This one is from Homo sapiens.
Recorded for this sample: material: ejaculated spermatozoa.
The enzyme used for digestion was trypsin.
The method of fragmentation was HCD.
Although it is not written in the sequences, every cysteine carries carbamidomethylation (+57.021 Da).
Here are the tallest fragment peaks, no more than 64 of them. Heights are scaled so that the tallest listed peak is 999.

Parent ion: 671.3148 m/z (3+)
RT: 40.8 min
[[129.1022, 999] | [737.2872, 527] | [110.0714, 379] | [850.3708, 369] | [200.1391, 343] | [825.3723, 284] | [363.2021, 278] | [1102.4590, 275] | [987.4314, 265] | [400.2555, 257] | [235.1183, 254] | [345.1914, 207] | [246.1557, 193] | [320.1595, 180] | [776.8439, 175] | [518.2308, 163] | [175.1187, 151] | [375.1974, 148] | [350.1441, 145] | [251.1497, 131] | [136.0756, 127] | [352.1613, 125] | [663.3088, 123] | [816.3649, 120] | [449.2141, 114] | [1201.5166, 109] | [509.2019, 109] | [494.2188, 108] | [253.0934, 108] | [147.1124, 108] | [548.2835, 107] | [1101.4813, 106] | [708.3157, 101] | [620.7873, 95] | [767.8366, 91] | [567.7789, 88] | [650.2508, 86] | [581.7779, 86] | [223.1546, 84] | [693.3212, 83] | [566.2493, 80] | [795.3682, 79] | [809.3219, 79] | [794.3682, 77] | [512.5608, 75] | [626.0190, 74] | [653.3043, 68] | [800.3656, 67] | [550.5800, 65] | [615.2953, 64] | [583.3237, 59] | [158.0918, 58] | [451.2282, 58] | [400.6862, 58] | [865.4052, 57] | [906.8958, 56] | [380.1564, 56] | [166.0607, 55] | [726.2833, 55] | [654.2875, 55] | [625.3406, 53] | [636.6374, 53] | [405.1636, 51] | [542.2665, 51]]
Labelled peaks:
- y1 +R, 175.1187
- y2 +A, 246.1557
- y3 +E, 375.1974
- y5 +CD, 650.2508
- y6 +S, 737.2872
- y7 +L, 850.3708
- y8 +H, 987.4314
- y8^2, 494.2188
- y9 +N(deam), 1102.4590
- y10 +V, 1201.5166
- y12^2 +DV, 708.3157
- y13^2 +H, 776.8439
- y14^2 +P, 825.3723
- y14^3, 550.5800
- y15^2 +Y, 906.8958
- b2 +AK, 200.1391
- b3 +Y, 363.2021
- b10^2, 581.7779
- y1-17, 158.0918
- y13-18^2, 767.8366
- y14-18^2, 816.3649
- b3-18, 345.1914
- int HL-28, 223.1546
- int PH, 235.1183
- int HL, 251.1497
- int HD, 253.0934
- int PHD, 350.1441
- int HDV, 352.1613
- int PHDV, 449.2141
- int HDVV, 451.2282
- int PHDVV, 548.2835
- int PHDVVN(deam), 663.3088
- imm. H, 110.0714
- imm. Y, 136.0756
Putative peptide: AKYPHDVVN(deam)HLSCDEAR 0.99
Monoisotopic mass: 2010.9218 Da
Bond coverage: 13 of 16
Taxon: Homo sapiens
Observed mass: 2010.923 Da
Order not shown by the fragments: A1-K2, D6-V7, C13-D14